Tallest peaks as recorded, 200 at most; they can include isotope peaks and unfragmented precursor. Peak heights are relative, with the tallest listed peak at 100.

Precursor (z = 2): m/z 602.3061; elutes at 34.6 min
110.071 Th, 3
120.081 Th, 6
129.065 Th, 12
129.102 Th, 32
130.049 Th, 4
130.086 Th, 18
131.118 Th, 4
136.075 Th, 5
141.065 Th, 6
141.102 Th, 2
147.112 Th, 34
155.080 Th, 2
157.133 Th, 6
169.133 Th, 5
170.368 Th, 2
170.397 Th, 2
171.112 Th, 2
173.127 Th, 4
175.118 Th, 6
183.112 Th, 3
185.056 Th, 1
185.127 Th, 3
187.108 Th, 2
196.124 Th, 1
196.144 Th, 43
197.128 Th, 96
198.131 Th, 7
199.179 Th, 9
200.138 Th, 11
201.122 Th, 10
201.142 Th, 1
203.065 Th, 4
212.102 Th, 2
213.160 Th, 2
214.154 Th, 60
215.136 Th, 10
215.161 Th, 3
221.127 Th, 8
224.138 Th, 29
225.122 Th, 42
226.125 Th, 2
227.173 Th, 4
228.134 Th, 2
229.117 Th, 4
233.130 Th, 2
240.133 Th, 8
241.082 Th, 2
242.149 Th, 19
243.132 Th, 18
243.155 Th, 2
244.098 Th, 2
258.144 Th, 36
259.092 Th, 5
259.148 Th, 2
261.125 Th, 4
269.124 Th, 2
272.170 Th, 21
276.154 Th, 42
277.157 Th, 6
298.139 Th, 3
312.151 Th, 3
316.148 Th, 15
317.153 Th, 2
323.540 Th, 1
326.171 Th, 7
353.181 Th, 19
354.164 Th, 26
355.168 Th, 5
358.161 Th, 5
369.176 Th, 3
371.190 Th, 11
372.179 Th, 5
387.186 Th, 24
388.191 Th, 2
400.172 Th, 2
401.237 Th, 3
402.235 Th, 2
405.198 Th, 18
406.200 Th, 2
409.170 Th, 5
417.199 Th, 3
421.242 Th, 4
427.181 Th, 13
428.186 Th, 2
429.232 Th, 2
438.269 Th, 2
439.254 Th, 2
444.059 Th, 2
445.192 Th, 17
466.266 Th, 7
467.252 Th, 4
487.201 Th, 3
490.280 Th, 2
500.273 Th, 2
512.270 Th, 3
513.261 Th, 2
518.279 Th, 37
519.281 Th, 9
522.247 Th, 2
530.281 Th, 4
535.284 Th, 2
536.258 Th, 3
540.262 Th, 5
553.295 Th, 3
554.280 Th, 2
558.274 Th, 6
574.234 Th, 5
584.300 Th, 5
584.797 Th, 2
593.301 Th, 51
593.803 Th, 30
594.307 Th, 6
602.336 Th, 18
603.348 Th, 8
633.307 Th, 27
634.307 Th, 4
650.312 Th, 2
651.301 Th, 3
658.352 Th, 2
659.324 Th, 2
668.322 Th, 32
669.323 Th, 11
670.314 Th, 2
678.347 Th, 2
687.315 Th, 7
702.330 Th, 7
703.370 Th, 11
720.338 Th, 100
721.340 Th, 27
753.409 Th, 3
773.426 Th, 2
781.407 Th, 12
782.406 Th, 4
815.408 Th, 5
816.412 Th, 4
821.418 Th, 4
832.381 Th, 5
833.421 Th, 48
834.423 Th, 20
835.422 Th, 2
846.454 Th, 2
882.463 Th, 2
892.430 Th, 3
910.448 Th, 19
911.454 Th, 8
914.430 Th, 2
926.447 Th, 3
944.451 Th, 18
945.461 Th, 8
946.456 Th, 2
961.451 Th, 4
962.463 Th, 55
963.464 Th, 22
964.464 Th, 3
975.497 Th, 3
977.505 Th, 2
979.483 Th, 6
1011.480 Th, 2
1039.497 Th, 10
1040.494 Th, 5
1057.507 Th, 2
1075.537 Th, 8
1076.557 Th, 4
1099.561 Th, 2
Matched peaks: y1 +K at 147.112, y2 +E at 276.154, y3 +E at 405.198, y4 +L at 518.279, y5 +D at 633.307, y6 +S at 720.338, y7 +L at 833.421, y8 +E at 962.463, y9 +L at 1075.537, b2 +QL at 242.149, b3 +E at 371.190, b9 at 1057.507, y1-18 at 129.102, y1-17 at 130.086, y2-18 at 258.144, y3-18 at 387.186, y4-18 at 500.273, y6-18 at 702.330, y7-18 at 815.408, y8-18 at 944.451, b2-18 at 224.138, b2-17 at 225.122, b3-18 at 353.181, b3-17 at 354.164, b4-18 at 466.266, b4-17 at 467.252, b5-18 at 553.295, b5-17 at 554.280, b6-18 at 668.322, b7-18 at 781.407, b8-18 at 910.448, b9-18 at 1039.497, a2 at 214.154, precursor-18^2 at 593.301, internal LS-28 at 173.127, internal LS-18 at 183.112, internal SD-18 at 185.056, internal LS at 201.122, internal SD at 203.065, internal LE-28 at 215.136, internal DL at 229.117, internal EE-18 at 241.082, internal LE at 243.132, internal EE at 259.092, internal LSD-18 at 298.139, internal LSD at 316.148, internal DLE at 358.161, internal LSDL at 429.232, internal ELSD at 445.192, internal DLEE at 487.201, b2-17 iso1 at 226.125, y2-18 iso1 at 259.148, y2 iso1 at 277.157, internal LSD iso1 at 317.153, b3-17 iso1 at 355.168, y3-18 iso1 at 388.191, y3 iso1 at 406.200, y4 iso1 at 519.281, precursor-18^2 iso1 at 593.803, precursor-18^2 iso2 at 594.307, y5 iso1 at 634.307, b6-18 iso1 at 669.323, y6 iso1 at 721.340, b7-18 iso1 at 782.406, y7-18 iso1 at 816.412, y7 iso1 at 834.423, y7 iso2 at 835.422, b8-18 iso1 at 911.454, y8-18 iso1 at 945.461, y8-18 iso2 at 946.456, y8 iso1 at 963.464, y8 iso2 at 964.464, b9-18 iso1 at 1040.494
Candidate: QLELSDLEEK (99%)
Mods: none; Chemical formula: C51H86N12O21; Calculated monoisotopic mass: 1202.6030 Da; Precursor error: -4.5 ppm; Matched intensity: 70%; Cleavages seen: 9 of 9; Order not shown by the fragments: none

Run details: enzyme=trypsin. MS/MS on Orbitrap Exploris 480, fragmentation by HCD.